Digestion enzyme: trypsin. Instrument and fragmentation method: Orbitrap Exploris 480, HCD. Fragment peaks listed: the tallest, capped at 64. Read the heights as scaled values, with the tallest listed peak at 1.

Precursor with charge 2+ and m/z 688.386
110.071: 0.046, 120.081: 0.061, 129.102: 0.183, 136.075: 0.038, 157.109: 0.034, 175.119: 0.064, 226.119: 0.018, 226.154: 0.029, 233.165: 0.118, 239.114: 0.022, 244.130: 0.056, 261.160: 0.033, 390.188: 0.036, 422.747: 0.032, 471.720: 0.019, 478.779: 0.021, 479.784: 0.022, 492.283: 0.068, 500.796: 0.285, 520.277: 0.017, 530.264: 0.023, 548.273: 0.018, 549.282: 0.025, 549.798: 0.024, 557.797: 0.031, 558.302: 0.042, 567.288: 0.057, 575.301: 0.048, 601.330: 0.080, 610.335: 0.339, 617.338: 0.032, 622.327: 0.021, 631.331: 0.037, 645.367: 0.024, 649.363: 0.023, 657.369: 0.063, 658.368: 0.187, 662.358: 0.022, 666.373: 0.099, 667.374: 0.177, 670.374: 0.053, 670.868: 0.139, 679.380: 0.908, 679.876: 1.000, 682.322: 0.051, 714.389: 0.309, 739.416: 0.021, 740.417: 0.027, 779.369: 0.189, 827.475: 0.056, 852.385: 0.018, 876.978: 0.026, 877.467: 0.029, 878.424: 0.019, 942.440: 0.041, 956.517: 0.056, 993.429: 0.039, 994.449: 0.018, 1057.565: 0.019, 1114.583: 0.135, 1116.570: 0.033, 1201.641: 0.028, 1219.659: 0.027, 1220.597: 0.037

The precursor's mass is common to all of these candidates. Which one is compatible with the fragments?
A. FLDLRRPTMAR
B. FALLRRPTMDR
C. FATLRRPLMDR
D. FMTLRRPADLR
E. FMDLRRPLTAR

A

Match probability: 0.99
Fragment assignments: 120.081 imm F | 157.109 y(1)-H2O | 175.119 y(1) | 233.165 a(2) | 261.160 b(2) | 492.283 y(8)-NH3++ | 500.796 y(8)++ | 549.798 y(9)-NH3++ | 558.302 y(9)++ | 575.301 y(5) | 601.330 b(10)++ | 645.367 b(5) | 679.380 precursor-H2O++ | 679.876 precursor-NH3++ | 1201.641 b(10)